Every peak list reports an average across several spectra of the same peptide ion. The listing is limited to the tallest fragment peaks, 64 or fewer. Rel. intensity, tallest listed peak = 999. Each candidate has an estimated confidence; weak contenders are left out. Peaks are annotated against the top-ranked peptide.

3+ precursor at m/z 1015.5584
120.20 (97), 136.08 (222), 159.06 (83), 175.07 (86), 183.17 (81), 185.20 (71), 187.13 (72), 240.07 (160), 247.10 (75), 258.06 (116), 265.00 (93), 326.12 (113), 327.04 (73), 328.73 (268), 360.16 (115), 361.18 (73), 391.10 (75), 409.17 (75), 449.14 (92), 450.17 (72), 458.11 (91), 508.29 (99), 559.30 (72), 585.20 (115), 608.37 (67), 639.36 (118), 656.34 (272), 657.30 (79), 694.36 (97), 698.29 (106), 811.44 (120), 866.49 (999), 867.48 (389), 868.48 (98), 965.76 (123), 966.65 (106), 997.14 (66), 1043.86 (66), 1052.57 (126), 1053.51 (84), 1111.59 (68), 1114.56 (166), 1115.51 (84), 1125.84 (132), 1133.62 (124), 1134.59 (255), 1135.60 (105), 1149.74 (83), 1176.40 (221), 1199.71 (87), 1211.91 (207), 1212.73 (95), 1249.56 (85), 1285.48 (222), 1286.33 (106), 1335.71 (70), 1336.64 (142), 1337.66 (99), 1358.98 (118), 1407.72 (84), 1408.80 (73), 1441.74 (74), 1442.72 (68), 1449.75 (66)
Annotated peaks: F immonium 120.20; Y immonium 136.08; y1+ 175.07; b3-H2O+ 240.07; b3+ 258.06; y6++ 328.73; y5+ 559.30; y6-NH3+ 639.36; y6+ 656.34; y6+ M+1 657.30; b7+ 694.36; y8+ 866.49; y8+ M+1 867.48; b18++ 997.14; y10+ 1052.57; y10+ M+1 1053.51; b10+ 1114.56; b10+ M+1 1115.51; y20++ 1125.84; y21++ 1176.40; y11+ 1199.71; y22++ 1211.91; y23++ 1285.48; b25++ 1335.71; y24++ 1358.98; b13+ 1407.72; b13+ M+1 1408.80; y26-H2O++ 1441.74
Candidates, best first:
#1 GSIAFFATYRPPVPLDIFSVPIPPSSIR [99%]
Modified residues: none; Chemical formula: C146H222N34O37; Explained intensity: 58%; Cleavages seen: 15 of 27

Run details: The analysed material came from Zea mays. These are HCD spectra. Fragment m/z values are accurate only to about 0.5.